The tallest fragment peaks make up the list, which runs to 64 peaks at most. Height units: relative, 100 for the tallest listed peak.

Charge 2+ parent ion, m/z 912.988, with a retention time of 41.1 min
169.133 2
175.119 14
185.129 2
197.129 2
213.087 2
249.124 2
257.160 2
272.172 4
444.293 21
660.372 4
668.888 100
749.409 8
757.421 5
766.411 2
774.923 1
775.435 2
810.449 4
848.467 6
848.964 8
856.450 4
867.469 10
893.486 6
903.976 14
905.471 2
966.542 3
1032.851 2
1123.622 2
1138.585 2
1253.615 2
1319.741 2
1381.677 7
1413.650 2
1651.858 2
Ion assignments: [(169.133, "int PV-CO"), (175.119, "y1"), (197.129, "int PV"), (213.087, "int PD"), (249.124, "a2"), (257.160, "y2-NH3"), (444.293, "y4"), (660.372, "y6"), (668.888, "y12(2+)"), (757.421, "y7"), (766.411, "y14-NH3(2+)"), (774.923, "y14(2+)"), (848.467, "y15(2+)"), (848.964, "y15(2+) isotope"), (903.976, "parent-H2O(2+)"), (1123.622, "y10-NH3"), (1319.741, "y12-NH3"), (1381.677, "b12")]
Best candidate: EFPDPVVQRPTDAVVR
Reliability: good
Formula: C81H129N23O25
Matched intensity: 78%
Cleavages seen: 7 of 15
Measured neutral mass: 1823.961 Da
Probable second peptide in the scan: LAVEC(+57.02)DGDVGPGPAEIAR, charge 2, m/z 913.44; its peaks: b2 185.129, y8 810.449, y9 867.469, y10 966.542, y12 1138.585, y13 1253.615, y14 1413.650

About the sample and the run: Species of origin: Frankia alni ACN14a. Conditions of this sample: strain: ACN14a. Enzyme used for proteolysis: trypsin. Instrument of acquisition: Q Exactive.